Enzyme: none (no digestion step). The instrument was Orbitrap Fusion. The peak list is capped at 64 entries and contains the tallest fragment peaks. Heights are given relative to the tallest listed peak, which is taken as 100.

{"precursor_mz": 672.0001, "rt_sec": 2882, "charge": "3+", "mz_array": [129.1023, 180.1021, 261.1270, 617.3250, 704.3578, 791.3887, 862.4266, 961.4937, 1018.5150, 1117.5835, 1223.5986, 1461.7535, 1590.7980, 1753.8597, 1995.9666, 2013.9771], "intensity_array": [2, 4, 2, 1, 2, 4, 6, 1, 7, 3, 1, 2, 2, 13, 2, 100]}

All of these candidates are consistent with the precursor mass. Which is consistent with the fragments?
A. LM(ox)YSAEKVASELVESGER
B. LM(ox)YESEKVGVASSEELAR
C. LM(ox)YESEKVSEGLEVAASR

Candidate B.

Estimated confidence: confident, 99%
Peak assignments: y(5)+ at 617.3250, y(6)+ at 704.3578, y(7)+ at 791.3887, y(8)+ at 862.4266, y(9)+ at 961.4937, y(10)+ at 1018.5150, y(11)+ at 1117.5835, y(14)+ at 1461.7535, y(15)+ at 1590.7980, y(16)+ at 1753.8597, b(2)+ at 261.1270, b(11)+ at 1223.5986, precursor+ at 2013.9771